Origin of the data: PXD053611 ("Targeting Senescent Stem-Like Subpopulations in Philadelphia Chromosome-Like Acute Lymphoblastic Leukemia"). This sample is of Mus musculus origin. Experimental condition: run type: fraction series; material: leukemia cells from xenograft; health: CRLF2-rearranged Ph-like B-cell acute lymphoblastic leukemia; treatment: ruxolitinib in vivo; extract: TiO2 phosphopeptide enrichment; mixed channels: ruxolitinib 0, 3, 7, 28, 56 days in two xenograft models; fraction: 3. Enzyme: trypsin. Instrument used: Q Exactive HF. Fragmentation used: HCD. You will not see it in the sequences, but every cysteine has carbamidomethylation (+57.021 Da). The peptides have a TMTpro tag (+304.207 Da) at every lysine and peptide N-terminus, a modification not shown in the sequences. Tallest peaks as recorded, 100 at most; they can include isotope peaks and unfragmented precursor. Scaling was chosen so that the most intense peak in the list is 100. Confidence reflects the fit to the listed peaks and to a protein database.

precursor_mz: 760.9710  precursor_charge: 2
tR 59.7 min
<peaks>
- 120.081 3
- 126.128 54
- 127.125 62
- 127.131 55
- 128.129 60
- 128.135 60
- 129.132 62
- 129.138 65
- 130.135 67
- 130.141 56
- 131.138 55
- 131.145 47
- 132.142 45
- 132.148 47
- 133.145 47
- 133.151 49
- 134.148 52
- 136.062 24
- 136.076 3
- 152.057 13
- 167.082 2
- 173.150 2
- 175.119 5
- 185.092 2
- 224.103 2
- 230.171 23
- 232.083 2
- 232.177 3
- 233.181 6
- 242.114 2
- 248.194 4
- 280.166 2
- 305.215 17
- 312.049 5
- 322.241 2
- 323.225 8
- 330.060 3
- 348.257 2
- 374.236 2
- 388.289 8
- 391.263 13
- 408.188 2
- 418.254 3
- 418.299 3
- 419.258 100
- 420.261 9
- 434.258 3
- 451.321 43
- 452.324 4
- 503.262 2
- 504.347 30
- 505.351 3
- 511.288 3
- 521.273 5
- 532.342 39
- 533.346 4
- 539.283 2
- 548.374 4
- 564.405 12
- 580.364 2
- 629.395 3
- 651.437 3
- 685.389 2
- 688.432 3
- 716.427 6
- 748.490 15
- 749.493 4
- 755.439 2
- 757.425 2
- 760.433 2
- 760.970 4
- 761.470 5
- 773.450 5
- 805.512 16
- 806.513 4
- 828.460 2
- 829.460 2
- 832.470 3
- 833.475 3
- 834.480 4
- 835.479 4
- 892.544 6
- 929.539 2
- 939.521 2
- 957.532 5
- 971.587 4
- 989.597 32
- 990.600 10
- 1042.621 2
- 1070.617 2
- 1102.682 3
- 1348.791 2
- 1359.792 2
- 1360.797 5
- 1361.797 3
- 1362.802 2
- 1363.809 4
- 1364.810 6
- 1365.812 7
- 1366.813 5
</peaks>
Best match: NLPSGPSLK
Estimated confidence: 99%
Mods: only the fixed ones
Theoretical neutral mass: 1519.9219 Da
Precursor mass error: +3.6 ppm
Bond coverage: 8 of 8
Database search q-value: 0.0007
From protein: DNA-directed RNA polymerase I subunit RPA2 (Polr1b, P70700)
Species: Mus musculus
Observed mass: 1519.927 Da
Order not shown by the fragments: none
Ion assignments: 126.128 (reporter) | 127.125 (reporter) | 127.131 (reporter) | 128.129 (reporter) | 128.135 (reporter) | 129.132 (reporter) | 129.138 (reporter) | 130.135 (reporter) | 130.141 (reporter) | 131.138 (reporter) | 131.145 (reporter) | 132.142 (reporter) | 132.148 (reporter) | 133.145 (reporter) | 133.151 (reporter) | 134.148 (reporter) | 167.082 (PS-18 internal) | 185.092 (PS internal) | 224.103 (PSG-18 internal) | 242.114 (PSG internal) | 305.215 (tag ion) | 391.263 (a1) | 419.258 (b1) | 420.261 (b1+i) | 451.321 (y1) | 452.324 (y1+i) | 504.347 (a2) | 505.351 (a2+i) | 532.342 (b2) | 533.346 (b2+i) | 539.283 (PSGPSL internal) | 564.405 (y2) | 629.395 (b3) | 651.437 (y3) | 688.432 (a4) | 716.427 (b4) | 748.490 (y4) | 749.493 (y4+i) | 755.439 (b5-18) | 760.970 (prec(2+)) | 761.470 (prec(2+)+i) | 773.450 (b5) | 805.512 (y5) | 806.513 (y5+i) | 892.544 (y6) | 929.539 (a7) | 939.521 (b7-18) | 957.532 (b7) | 971.587 (y7-18) | 989.597 (y7) | 990.600 (y7+i) | 1042.621 (a8) | 1070.617 (b8) | 1102.682 (y8)